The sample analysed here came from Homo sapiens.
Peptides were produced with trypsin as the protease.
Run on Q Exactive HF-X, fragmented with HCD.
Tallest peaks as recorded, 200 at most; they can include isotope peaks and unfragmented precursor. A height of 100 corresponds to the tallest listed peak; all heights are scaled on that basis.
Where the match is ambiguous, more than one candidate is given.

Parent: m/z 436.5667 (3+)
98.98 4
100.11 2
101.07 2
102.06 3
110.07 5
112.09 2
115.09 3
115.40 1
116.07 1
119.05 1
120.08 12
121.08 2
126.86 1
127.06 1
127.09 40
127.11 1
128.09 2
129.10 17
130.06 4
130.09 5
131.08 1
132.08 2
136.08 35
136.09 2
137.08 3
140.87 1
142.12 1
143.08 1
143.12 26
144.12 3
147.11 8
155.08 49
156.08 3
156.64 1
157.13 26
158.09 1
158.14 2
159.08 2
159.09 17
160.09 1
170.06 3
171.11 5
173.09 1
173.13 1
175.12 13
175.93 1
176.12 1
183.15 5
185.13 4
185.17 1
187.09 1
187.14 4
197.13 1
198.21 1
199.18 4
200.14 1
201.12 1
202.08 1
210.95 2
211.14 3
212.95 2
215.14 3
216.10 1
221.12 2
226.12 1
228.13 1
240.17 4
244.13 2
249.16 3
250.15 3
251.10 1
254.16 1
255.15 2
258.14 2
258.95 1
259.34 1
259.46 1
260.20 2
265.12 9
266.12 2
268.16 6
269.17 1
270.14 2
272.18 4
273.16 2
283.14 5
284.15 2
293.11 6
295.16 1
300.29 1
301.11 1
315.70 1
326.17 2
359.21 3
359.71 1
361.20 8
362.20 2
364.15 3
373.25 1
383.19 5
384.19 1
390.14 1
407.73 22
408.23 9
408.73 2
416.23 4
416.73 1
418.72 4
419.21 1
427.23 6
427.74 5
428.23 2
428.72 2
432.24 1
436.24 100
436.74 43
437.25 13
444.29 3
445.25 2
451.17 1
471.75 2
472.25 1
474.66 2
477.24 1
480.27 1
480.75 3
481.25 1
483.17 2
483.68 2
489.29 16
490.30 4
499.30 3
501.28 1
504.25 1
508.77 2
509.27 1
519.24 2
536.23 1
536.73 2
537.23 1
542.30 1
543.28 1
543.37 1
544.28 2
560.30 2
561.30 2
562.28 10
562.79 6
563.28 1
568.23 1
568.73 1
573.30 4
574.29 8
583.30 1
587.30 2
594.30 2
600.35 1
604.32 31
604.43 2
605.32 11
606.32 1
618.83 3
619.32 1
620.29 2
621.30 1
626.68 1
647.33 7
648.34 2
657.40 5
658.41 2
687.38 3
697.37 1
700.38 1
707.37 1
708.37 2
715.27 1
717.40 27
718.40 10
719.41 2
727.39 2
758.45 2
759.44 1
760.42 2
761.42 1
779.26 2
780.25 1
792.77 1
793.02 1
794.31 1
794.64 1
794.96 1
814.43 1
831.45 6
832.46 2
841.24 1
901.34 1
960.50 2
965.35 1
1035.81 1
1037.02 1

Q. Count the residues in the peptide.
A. Peptide length = 11 residues.

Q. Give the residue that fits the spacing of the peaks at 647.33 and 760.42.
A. The gap is 113.09, which matches leucine or isoleucine (L/I), residue mass 113.08.

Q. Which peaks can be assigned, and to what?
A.
y(1) 147.11
y(4) 519.24
y(5) 647.33
y(6) 760.42
y(7) 831.45
y(7)++ 416.23
y(8) 960.50
y(8)++ 480.75
y(9)++ 562.28
y(10)++ 618.83
b(2) 185.13
y(1)-H2O 129.10
y(1)-NH3 130.09
y(2)-H2O 258.14
y(3)-NH3++ 187.09
y(7)-NH3 814.43
y(8)-H2O++ 471.75
a(2) 157.13
int. YEA 364.15
E immonium 102.06
Y immonium 136.08
Y immonium isotope 137.08
a(2) isotope 158.14
y(7)++ isotope 416.73
y(8)++ isotope 481.25
y(9)++ isotope 562.79
y(10)++ isotope 619.32
y(5) isotope 648.34
y(6) isotope 761.42
y(7) isotope 832.46

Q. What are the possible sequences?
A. ALYEALKENEK, probability 0.99
Probable second peptide in the scan: GPLDKWR/2 at m/z 436.24, with b(2) 155.08, y(1) 175.12, b(3) 268.16, y(2) 361.20, b(4) 383.19, y(3) 489.29, y(4) 604.32, b(6) 697.37, y(5) 717.40